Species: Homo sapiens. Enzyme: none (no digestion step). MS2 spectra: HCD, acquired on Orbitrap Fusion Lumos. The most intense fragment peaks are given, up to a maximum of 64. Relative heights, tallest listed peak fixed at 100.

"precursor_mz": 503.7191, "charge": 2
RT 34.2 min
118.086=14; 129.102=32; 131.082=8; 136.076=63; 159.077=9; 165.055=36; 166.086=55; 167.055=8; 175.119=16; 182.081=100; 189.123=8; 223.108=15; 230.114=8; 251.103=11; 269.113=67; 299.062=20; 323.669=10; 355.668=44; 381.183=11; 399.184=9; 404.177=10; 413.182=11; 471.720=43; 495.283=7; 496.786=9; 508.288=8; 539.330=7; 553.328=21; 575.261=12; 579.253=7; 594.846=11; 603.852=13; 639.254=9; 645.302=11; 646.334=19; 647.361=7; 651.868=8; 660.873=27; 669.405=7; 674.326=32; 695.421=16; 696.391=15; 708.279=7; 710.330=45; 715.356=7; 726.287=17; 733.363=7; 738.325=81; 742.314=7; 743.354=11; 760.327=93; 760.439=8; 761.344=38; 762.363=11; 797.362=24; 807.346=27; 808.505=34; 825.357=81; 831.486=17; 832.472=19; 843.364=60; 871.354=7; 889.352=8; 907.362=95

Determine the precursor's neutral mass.
The calculation (m/z − 1.00728) × 2 returns 1005.424 Da.

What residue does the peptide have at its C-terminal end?
Tyrosine, written Y.

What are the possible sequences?
#1 VM[Oxidation]DRGYSY, probability 0.99

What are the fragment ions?
136.076,imm. Y
182.081,y1
251.103,y2-H2O
269.113,y2
404.177,b7-H2O++
413.182,b7++
471.720,precursor-CH4SO++
575.261,b5
645.302,y5
674.326,b6-CH4SO
710.330,a6
738.325,b6
742.314,y6-H2O
760.327,y6
797.362,a7
807.346,b7-H2O
825.357,b7
843.364,y7-CH4SO
889.352,y7-H2O
907.362,y7

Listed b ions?
b5, b6 and b7.

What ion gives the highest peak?
The signal at m/z 182.081 is annotated y1: the last residue (Y), charge 1+.